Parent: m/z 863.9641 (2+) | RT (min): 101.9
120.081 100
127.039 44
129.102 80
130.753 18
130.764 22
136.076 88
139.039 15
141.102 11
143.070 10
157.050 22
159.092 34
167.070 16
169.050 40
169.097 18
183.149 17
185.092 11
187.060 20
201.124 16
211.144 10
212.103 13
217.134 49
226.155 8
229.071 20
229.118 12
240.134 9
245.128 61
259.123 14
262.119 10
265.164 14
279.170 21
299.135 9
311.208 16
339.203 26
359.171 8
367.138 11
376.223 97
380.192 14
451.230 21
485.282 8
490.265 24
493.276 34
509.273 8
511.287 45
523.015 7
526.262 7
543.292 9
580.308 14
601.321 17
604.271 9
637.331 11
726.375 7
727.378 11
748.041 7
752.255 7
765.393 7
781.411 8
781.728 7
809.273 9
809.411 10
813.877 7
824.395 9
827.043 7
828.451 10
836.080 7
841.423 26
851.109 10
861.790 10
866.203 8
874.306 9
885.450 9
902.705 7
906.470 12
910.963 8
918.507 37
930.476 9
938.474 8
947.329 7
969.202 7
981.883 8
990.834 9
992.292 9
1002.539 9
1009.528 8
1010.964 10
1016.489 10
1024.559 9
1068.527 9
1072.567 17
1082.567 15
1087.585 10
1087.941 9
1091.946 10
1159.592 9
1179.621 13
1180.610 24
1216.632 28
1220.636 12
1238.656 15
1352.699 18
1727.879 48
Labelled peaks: 279.170 y2; 376.223 y3; 490.265 y4; 637.331 y5; 918.507 y8; 1216.632 y11; 511.287 b6; 809.411 b9; 906.470 b10; 380.192 b5-H2O; 493.276 b6-H2O; 1072.567 b12-H2O; 1220.636 b13-NH3; 240.134 internal APA; 299.135 internal PSN; 339.203 internal PAGL; 359.171 internal FNP; 509.273 internal PSNPL; 543.292 internal PLAFN; 580.308 internal PSNPLA; 120.081 F immonium
Interpretation: TAPAGLPSNPLAFNPFL
Match probability: 90%
Also possible: nothing close
Mods: none
Elemental formula: C82H123N19O22
Precursor mass error: +2.7 ppm
Explained intensity: 30%
Source protein: Chromodomain-helicase-DNA-binding protein 7 (CHD7, Q9P2D1)
Residues: 2878-2894
Observed mass: 1725.914 Da

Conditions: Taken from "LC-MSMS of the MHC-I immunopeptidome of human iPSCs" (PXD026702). Sample origin: Homo sapiens. Sample conditions: strain: Fibro-iPSC; material: cells; treatment: untreated; extract: MHC class I immunoprecipitation (W6/32). Data were acquired on peptides that had not been treated with a protease. Note that the instrument was Q Exactive HF.